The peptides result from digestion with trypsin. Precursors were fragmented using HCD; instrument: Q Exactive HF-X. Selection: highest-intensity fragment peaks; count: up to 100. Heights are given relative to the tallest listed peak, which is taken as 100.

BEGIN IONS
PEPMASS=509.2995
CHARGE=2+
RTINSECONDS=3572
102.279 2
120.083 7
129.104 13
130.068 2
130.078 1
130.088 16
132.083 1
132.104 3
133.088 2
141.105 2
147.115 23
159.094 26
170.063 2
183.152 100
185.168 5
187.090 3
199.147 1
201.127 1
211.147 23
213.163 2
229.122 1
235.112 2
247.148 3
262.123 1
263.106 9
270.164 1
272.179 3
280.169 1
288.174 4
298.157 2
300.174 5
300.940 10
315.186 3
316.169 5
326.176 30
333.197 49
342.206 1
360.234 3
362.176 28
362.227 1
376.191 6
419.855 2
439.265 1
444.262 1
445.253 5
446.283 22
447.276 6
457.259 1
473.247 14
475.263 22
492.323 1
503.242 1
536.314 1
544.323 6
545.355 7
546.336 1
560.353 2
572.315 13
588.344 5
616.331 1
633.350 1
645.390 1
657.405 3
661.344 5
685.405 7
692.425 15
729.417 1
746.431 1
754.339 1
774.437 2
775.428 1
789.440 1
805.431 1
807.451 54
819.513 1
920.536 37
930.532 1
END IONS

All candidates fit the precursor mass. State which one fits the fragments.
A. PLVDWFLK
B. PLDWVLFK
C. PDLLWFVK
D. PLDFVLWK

PLDFVLWK (D). How many b and y ions match? 4 for A, 6 for B, 4 for C and 12 for D.

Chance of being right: 99%
Annotation:
  120.083 Imm-F
  129.104 y1-H2O
  130.088 y1-NH3
  147.115 y1
  159.094 Imm-W
  183.152 a2
  185.168 int VL-CO
  201.127 int LD-CO
  211.147 b2
  213.163 int VL
  229.122 int LD
  235.112 int DF-CO
  247.148 int FV
  263.106 int DF
  272.179 int LW-CO
  300.174 int LW
  315.186 y2-H2O
  316.169 y2-NH3
  326.176 b3
  333.197 y2
  360.234 int FVL
  362.176 int DFV
  376.191 int LDF
  445.253 a4
  446.283 y3
  473.247 b4
  475.263 int LDFV
  544.323 a5
  545.355 y4
  572.315 b5
  657.405 a6
  685.405 b6
  692.425 y5
  789.440 y6-H2O
  807.451 y6
  920.536 y7